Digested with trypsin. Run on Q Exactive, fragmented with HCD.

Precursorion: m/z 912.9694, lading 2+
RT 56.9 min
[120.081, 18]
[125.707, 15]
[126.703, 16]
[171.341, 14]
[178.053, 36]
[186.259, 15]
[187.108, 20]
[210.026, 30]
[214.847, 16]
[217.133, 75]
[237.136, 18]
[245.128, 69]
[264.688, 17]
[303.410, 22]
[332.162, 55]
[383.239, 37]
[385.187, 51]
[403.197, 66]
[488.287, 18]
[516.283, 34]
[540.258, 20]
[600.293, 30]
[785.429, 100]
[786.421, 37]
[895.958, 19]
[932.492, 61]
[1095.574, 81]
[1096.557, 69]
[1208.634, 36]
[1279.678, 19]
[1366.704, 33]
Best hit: DVPFSAIYFPAYAHVK
Assignment confidence: 0.90
PTMs: none
Error: -0.2 ppm
Share of listed intensity explained: 51%
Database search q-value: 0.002
What each peak is:
ion	m/z
y3	383.239
y7	785.429
y8	932.492
y9	1095.574
y10	1208.634
y11	1279.678
y12	1366.704
a2	187.108
int PFS	332.162
int PFSA	403.197
int PFSAI	516.283
int PAYAH	540.258
F immonium	120.081